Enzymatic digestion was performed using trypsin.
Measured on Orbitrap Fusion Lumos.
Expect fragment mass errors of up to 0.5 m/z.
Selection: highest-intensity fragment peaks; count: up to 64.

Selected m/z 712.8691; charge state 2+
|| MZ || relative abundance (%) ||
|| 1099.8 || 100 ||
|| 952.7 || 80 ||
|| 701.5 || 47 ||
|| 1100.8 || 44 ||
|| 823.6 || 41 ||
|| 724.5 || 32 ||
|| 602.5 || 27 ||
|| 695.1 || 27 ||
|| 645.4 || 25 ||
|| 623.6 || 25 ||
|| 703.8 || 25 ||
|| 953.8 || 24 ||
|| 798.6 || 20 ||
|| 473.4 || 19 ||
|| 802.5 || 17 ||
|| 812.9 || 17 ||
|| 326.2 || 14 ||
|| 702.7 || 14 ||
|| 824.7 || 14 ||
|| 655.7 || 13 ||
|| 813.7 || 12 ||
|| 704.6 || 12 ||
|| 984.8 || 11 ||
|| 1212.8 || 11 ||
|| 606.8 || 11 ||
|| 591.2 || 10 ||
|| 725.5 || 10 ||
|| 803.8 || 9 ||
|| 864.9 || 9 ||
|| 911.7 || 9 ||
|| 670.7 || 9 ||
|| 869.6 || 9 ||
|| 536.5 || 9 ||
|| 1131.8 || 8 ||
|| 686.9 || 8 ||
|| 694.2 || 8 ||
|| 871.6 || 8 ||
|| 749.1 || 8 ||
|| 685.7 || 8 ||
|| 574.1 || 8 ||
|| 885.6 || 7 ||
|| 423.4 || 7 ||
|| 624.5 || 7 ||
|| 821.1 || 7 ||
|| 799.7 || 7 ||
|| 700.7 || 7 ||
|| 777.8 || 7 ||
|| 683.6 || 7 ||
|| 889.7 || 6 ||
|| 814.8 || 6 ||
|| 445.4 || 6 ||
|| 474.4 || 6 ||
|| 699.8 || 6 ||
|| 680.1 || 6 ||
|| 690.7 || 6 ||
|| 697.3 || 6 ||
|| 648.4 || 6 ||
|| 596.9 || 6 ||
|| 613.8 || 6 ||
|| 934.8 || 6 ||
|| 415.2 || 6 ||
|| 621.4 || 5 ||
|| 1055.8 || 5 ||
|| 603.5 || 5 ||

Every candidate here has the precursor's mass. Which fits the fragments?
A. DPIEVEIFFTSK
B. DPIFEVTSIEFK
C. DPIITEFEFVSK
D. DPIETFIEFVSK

The answer is B, DPIFEVTSIEFK. Matched b and y ions stand at 7 for A, 17 for B, 6 for C and 7 for D.

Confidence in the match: very high
Marked peaks: 423.4 [y(3)], 445.4 [a(4)], 473.4 [b(4)], 474.4 [b(4) isotope], 536.5 [y(4)], 602.5 [b(5)], 603.5 [b(5) isotope], 623.6 [y(5)], 624.5 [y(5) isotope], 655.7 [y(11) 2+], 683.6 [b(6)-H2O], 701.5 [b(6)], 724.5 [y(6)], 725.5 [y(6) isotope], 802.5 [b(7)], 823.6 [y(7)], 824.7 [y(7) isotope], 871.6 [b(8)-H2O], 889.7 [b(8)], 934.8 [y(8)-H2O], 952.7 [y(8)], 953.8 [y(8) isotope], 1099.8 [y(9)], 1100.8 [y(9) isotope], 1131.8 [b(10)], 1212.8 [y(10)]